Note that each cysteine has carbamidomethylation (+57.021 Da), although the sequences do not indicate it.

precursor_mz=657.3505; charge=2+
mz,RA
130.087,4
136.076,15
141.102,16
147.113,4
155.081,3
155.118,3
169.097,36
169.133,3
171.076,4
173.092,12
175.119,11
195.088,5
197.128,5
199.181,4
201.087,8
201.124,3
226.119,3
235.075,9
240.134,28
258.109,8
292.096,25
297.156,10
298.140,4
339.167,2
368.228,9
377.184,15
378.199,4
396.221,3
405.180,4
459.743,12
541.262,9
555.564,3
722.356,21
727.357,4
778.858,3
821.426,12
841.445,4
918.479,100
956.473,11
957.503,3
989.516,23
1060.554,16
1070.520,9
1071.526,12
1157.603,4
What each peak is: 918.479: y8; 169.097: int(PA); 240.134: int(PAA); 989.516: y9; 722.356: y6; 141.102: int(PA-CO); 1060.554: y10; 459.743: y8++; 821.426: y7; 175.119: y1; 368.228: a5; 197.128: int(VP); 1157.603: y11; 169.133: int(VP-CO); 396.221: b5; 201.124: int(VT)
Candidate sequences:
1) GVPAAPVTNFNAR - 99%
Mods: none; Error: -1.8 ppm; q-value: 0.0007; Source protein: Beta-hexosaminidase (KK1_008160, A0A151U7Z9); Location: 540-552; Protein's organism: Cajanus cajan; Precursor neutral mass: 1312.686 Da

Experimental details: Sample organism: Cajanus cajan. Sample conditions: material: leaf. Proteolytic enzyme: trypsin. Instrument used: Q Exactive HF.